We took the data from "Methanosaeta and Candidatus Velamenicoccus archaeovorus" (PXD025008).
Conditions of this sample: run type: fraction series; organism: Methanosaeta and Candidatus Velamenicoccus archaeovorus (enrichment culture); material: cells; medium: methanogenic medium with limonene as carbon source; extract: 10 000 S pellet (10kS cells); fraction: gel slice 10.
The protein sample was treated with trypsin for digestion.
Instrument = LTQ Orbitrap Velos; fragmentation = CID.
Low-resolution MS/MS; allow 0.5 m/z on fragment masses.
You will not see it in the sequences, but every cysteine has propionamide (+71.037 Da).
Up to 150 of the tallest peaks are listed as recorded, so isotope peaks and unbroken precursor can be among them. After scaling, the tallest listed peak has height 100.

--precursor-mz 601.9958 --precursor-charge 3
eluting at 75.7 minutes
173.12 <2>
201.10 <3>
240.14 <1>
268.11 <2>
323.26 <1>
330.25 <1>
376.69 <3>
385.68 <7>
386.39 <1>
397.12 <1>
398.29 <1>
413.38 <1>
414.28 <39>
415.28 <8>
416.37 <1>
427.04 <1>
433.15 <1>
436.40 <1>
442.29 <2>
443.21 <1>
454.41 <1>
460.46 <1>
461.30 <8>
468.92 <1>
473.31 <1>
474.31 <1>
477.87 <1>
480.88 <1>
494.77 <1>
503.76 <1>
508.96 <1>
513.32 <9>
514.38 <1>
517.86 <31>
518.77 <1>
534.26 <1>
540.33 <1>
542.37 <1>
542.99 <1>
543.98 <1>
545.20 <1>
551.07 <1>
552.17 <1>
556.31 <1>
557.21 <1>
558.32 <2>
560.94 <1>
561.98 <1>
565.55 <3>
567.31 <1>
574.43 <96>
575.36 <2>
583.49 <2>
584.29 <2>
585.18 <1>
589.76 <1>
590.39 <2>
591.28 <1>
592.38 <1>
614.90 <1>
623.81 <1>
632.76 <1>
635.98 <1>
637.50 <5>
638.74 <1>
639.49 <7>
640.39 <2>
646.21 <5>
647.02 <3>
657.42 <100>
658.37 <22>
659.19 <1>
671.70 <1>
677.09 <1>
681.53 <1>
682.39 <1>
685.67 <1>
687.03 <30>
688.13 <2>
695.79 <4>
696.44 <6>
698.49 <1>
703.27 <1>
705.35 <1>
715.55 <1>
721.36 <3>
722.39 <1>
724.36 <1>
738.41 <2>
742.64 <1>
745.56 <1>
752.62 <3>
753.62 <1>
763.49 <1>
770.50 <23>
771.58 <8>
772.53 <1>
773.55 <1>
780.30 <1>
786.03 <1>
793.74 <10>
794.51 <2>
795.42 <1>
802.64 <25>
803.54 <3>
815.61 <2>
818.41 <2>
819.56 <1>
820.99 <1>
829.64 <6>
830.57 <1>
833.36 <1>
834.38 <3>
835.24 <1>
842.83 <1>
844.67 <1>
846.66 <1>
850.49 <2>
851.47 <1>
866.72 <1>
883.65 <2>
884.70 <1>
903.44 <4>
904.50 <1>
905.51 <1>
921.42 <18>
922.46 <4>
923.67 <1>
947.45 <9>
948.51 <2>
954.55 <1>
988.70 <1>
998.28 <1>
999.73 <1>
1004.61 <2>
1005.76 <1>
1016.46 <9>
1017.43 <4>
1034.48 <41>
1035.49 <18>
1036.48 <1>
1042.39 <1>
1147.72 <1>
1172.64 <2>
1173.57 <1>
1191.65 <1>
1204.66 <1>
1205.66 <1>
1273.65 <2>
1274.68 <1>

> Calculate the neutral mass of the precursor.
It comes to 1802.966 Da, via (m/z − 1.00728) × 3.

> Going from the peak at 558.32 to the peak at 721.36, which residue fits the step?
With a residue mass of 163.06, tyrosine (Y) matches the gap of 163.04.

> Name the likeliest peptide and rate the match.
TVEDLYEALIGSVPGIK (high, 99%)

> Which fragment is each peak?
657.42	y7
574.43	b10++
1034.48	b9
414.28	y4
517.86	b9++
687.03	b13-H2O++
802.64	y15++
770.50	y8
658.37	y7 13C
921.42	b8
1035.49	b9 13C
793.74	y15-H2O++ or y15-NH3++
1016.46	b9-H2O
513.32	y5
415.28	y4 13C
461.30	b8++
771.58	y8 13C
639.49	y7-H2O
385.68	y8++
829.64	b16++
637.50	b12-H2O++
903.44	b8-H2O
695.79	b13++
1017.43	b9-H2O 13C
922.46	b8 13C
721.36	b6
201.10	b2
558.32	b5
640.39	y7-H2O 13C
514.38	y5 13C
904.50	b8-H2O 13C
722.39	b6 13C

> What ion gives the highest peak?
m/z 657.42 = y7; the last 7 residues (GSVPGIK), charge 1+.

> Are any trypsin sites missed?
No, none.

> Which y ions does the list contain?
y4, y5, y7, y8 and y15.